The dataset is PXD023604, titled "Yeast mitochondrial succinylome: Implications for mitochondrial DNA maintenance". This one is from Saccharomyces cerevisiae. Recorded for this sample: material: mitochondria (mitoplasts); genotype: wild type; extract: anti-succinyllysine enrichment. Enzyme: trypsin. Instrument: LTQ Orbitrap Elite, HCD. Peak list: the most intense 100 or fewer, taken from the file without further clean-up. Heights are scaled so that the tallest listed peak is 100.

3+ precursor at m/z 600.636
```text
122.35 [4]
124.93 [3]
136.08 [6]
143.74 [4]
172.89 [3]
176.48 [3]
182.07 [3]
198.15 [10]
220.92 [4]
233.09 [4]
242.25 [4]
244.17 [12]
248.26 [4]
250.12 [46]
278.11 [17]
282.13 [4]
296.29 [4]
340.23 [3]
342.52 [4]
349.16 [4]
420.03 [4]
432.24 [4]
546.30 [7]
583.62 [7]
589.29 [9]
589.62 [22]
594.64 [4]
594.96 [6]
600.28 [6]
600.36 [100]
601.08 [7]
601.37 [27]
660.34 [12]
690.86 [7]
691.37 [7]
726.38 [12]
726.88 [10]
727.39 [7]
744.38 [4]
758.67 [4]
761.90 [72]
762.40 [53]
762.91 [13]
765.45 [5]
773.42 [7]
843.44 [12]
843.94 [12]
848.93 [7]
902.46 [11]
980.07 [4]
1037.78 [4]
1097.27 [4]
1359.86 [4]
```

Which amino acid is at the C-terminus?
The residue is lysine (K).

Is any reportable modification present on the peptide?
Yes, report succinylation on K7.

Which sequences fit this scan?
{"NYAAHIK[Succinyl]ELNNSTPK": "99%"}

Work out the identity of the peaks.
244.17 y2+, 432.24 y4+, 546.30 y5+, 660.34 y6+, 773.42 y7+, 902.46 y8+, 690.86 y11++, 726.38 y12++, 761.90 y13++, 843.44 y14++, 278.11 b2+, 349.16 b3+, 250.12 a2+, 594.64 precursor-H2O+++, 594.96 precursor-NH3+++, 136.08 immonium Y, 691.37 y11++ isotope, 726.88 y12++ isotope, 762.40 y13++ isotope, 762.91 y13++ 2nd isotope, 843.94 y14++ isotope

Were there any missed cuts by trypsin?
None.

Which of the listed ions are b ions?
b2 and b3.